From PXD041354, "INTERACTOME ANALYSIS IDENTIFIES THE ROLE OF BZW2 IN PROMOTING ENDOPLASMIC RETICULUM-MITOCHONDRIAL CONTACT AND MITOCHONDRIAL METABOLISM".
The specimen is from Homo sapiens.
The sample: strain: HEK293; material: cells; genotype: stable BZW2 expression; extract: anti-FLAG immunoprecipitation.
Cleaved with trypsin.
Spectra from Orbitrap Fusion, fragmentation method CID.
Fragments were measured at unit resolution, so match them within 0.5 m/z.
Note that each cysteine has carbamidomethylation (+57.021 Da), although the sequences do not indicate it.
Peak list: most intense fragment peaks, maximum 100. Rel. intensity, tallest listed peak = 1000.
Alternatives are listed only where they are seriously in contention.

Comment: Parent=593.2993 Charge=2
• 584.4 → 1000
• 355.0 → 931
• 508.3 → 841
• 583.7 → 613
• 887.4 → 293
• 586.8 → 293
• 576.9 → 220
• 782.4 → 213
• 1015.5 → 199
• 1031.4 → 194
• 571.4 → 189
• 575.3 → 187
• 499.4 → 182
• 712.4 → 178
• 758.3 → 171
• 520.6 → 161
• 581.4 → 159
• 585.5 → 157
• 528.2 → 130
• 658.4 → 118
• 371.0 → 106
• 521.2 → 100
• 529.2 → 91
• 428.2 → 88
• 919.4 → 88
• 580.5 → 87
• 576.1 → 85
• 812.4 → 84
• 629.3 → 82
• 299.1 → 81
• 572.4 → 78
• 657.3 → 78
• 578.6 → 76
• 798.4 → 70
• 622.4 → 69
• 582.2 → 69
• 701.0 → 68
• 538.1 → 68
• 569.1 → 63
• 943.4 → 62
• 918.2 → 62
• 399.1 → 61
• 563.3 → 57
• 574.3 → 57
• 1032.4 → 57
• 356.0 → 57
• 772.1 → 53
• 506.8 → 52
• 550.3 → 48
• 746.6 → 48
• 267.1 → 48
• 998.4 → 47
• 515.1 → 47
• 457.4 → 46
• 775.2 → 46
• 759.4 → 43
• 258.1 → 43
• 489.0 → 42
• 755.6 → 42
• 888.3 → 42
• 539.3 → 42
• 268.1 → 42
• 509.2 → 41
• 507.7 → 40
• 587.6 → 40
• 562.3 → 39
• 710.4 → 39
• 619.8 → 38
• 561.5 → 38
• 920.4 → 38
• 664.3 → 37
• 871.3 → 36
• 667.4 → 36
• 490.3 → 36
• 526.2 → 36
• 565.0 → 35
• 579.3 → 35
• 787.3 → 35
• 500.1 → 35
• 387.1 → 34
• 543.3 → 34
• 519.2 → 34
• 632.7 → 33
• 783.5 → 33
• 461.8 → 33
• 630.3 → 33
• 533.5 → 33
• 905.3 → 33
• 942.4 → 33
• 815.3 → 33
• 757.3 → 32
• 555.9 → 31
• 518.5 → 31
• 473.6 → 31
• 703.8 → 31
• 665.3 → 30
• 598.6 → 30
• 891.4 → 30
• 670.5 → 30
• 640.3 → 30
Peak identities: 268.1 y2, 399.1 y3, 528.2 y4, 657.3 y5, 758.3 y6, 887.4 y7, 1015.5 y8, 508.3 y8^2+, 299.1 b3, 428.2 b4, 658.4 b6, 787.3 b7, 1031.4 b9, 998.4 y8-NH3, 499.4 y8-H2O^2+, 584.4 prec-H2O^2+, 759.4 y6 13C, 888.3 y7 13C, 1032.4 b9 13C
Shortlist:
1. GIQETEEMLK(+8) (99%)
Backbone bonds with an ion: 8 of 9
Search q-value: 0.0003
Protein's organism: Homo sapiens
Residues the ladder does not order: G1-I2